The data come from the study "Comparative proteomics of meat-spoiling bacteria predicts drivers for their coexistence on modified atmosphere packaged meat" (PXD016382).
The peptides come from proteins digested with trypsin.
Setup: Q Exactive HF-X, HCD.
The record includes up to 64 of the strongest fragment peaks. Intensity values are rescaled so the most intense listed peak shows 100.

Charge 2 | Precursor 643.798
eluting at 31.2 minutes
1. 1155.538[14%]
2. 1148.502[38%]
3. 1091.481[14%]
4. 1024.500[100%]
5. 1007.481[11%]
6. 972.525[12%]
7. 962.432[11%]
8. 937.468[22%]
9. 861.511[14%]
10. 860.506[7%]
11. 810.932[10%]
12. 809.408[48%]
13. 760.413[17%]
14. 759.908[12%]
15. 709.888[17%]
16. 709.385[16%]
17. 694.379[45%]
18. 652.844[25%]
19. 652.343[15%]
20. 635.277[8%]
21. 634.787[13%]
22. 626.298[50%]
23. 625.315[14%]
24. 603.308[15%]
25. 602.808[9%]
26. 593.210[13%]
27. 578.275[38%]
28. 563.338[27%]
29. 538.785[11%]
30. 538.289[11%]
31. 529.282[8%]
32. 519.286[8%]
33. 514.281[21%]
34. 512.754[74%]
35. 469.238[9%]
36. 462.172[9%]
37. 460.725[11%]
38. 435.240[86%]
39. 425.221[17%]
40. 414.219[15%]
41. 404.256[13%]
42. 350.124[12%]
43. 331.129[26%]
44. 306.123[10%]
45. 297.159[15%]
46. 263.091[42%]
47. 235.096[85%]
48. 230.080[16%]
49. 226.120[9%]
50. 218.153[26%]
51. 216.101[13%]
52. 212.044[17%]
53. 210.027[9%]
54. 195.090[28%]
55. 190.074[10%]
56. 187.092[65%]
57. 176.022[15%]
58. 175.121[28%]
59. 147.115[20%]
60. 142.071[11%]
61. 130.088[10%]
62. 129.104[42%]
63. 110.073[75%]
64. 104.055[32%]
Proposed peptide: MMSQDMKPYR, probability 99%
Molecular formula: C53H87N15O16S3; Matched intensity: 50%; Cleavages seen: 8 of 9; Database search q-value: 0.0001; Residues whose order the peaks leave open: P8-Y9
Ion assignments:
1. 1155.538[14%] (y9)
2. 1148.502[38%] (none)
3. 1091.481[14%] (none)
4. 1024.500[100%] (y8)
5. 1007.481[11%] (y8-17)
6. 972.525[12%] (none)
7. 962.432[11%] (none)
8. 937.468[22%] (y7)
9. 861.511[14%] (none)
10. 860.506[7%] (none)
11. 810.932[10%] (none)
12. 809.408[48%] (y6)
13. 760.413[17%] (none)
14. 759.908[12%] (none)
15. 709.888[17%] (none)
16. 709.385[16%] (none)
17. 694.379[45%] (y5)
18. 652.844[25%] (none)
19. 652.343[15%] (none)
20. 635.277[8%] (precursor-17^2+)
21. 634.787[13%] (precursor-18^2+)
22. 626.298[50%] (none)
23. 625.315[14%] (none)
24. 603.308[15%] (none)
25. 602.808[9%] (none)
26. 593.210[13%] (b5)
27. 578.275[38%] (y9^2+)
28. 563.338[27%] (y4)
29. 538.785[11%] (none)
30. 538.289[11%] (none)
31. 529.282[8%] (none)
32. 519.286[8%] (none)
33. 514.281[21%] (none)
34. 512.754[74%] (y8^2+)
35. 469.238[9%] (y7^2+)
36. 462.172[9%] (internal MSQD)
37. 460.725[11%] (y7-17^2+)
38. 435.240[86%] (y3)
39. 425.221[17%] (none)
40. 414.219[15%] (none)
41. 404.256[13%] (none)
42. 350.124[12%] (b3)
43. 331.129[26%] (internal SQD)
44. 306.123[10%] (none)
45. 297.159[15%] (none)
46. 263.091[42%] (b2)
47. 235.096[85%] (a2)
48. 230.080[16%] (none)
49. 226.120[9%] (none)
50. 218.153[26%] (none)
51. 216.101[13%] (internal SQ)
52. 212.044[17%] (none)
53. 210.027[9%] (none)
54. 195.090[28%] (none)
55. 190.074[10%] (none)
56. 187.092[65%] (none)
57. 176.022[15%] (none)
58. 175.121[28%] (y1)
59. 147.115[20%] (none)
60. 142.071[11%] (none)
61. 130.088[10%] (none)
62. 129.104[42%] (none)
63. 110.073[75%] (none)
64. 104.055[32%] (immonium M)